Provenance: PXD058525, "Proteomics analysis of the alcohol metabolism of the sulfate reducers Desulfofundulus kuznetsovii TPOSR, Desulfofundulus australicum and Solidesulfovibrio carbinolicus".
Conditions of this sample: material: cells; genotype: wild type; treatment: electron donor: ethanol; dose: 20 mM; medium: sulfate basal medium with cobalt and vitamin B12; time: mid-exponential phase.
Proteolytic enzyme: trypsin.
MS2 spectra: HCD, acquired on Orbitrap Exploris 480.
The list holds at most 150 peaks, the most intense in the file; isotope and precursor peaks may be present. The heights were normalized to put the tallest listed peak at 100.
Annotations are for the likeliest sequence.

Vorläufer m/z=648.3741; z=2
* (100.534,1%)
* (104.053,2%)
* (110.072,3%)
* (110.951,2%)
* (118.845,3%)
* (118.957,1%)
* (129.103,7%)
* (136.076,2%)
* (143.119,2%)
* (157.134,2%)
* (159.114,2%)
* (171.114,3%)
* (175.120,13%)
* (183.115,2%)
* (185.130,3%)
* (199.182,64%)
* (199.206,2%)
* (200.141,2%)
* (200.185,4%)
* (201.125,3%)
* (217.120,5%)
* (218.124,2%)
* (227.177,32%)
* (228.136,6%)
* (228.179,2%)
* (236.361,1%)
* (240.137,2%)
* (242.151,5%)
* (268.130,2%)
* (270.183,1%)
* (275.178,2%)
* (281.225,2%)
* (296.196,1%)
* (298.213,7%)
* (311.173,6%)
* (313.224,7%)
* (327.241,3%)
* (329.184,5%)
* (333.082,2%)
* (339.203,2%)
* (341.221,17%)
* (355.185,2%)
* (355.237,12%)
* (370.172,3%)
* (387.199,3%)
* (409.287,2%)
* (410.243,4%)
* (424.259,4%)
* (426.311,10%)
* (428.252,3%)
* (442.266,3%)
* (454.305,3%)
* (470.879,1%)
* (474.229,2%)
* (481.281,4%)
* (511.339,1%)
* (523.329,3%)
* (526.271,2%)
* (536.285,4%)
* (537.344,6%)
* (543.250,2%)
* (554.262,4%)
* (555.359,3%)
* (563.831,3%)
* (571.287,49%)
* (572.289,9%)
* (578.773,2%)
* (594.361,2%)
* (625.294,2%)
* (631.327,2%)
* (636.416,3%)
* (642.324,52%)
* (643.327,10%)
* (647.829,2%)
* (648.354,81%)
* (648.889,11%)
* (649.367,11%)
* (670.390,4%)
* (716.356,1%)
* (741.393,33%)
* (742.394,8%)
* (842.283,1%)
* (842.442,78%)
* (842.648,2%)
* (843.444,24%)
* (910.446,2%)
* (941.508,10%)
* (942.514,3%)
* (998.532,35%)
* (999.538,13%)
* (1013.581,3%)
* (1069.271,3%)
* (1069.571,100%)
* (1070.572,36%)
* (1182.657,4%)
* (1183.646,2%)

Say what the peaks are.
175.120 is y1, 387.199 is y3, 474.229 is y4, 571.287 is y5, 642.324 is y6, 741.393 is y7, 842.442 is y8, 941.508 is y9, 998.532 is y10, 1069.571 is y11, 1182.657 is y12, 227.177 is b2, 298.213 is b3, 355.237 is b4, 454.305 is b5, 555.359 is b6, 370.172 is y3-NH3, 554.262 is y5-NH3, 625.294 is y6-NH3, 537.344 is b6-H2O, 636.416 is b7-H2O, 199.182 is a2, 327.241 is a4, 426.311 is a5, 143.119 is internal VA-CO, 157.134 is internal IA-CO, 171.114 is internal VA, 183.115 is internal VT-H2O, 185.130 is internal IA, 201.125 is internal VT, 228.136 is internal AGV, 242.151 is internal IAG, 329.184 is internal AGVT, 341.221 is internal IAGV, 200.185 is a2 13C, 228.179 is b2 13C, 572.289 is y5 13C, 643.327 is y6 13C, 742.394 is y7 13C, 843.444 is y8 13C, 942.514 is y9 13C, 999.538 is y10 13C, 1070.572 is y11 13C

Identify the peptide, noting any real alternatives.
IIAGVTVAPSPDR
Probability correct: 0.99
Could also be: none found

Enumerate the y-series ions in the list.
y1, y3, y4, y5, y6, y7, y8, y9, y10, y11 and y12.

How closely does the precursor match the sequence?
The calculated value is m/z 648.3695, and the resulting error is +7.1 ppm.

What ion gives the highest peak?
The signal at m/z 1069.571 corresponds to y11, namely the last 11 residues (AGVTVAPSPDR), charge 1+.